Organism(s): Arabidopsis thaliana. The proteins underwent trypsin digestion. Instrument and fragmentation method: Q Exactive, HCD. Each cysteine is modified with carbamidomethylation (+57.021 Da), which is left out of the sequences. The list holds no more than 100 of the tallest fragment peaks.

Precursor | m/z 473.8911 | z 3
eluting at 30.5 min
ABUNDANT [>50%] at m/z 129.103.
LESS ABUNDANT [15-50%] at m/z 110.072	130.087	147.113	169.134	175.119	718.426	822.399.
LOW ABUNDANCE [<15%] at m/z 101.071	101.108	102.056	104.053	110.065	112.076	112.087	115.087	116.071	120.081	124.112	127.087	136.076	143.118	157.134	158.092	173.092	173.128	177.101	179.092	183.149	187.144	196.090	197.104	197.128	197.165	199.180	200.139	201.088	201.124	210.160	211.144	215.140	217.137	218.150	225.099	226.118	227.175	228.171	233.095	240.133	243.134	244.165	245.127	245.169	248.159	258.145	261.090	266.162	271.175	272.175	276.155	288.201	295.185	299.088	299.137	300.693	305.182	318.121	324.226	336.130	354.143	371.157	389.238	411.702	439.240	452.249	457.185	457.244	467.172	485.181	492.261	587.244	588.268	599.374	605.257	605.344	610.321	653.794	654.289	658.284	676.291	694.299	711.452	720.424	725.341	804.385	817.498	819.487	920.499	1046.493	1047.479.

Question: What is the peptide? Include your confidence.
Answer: IMESHPN[Deamidated]GTFSAK (confidence 0.99)

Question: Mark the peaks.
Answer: 147.11 [y1]; 218.15 [y2]; 305.18 [y3]; 452.25 [y4]; 610.32 [y6]; 725.34 [y7]; 822.40 [y8]; 411.70 [y8 2+]; 1046.49 [y10]; 588.27 [y11 2+]; 653.79 [y12 2+]; 129.10 [y1-H2O]; 130.09 [y1-NH3]; 200.14 [y2-H2O]; 201.12 [y2-NH3]; 804.39 [y8-H2O]; 217.14 [a2]; 336.13 [internal-ESH-H2O]; 354.14 [internal-ESH]; 371.16 [internal-PN[Deamidated]GT]; 485.18 [internal-MESH]; 605.26 [internal-PN[Deamidated]GTFS]; 101.11 [immonium K]; 102.06 [immonium E]; 104.05 [immonium M]; 110.07 [immonium H]; 120.08 [immonium F]; 654.29 [y12 2+ isotope]

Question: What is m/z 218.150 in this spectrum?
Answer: The signal at m/z 218.150 corresponds to y2, namely the last 2 residues (AK), charge 1+.

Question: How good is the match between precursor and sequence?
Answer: Taking 473.8906 as the calculated m/z, the error equals +1.0 ppm.

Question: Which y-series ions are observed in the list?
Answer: y1, y2, y3, y4, y6, y7, y8, y10, y11 and y12.

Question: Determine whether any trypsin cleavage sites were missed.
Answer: No, none.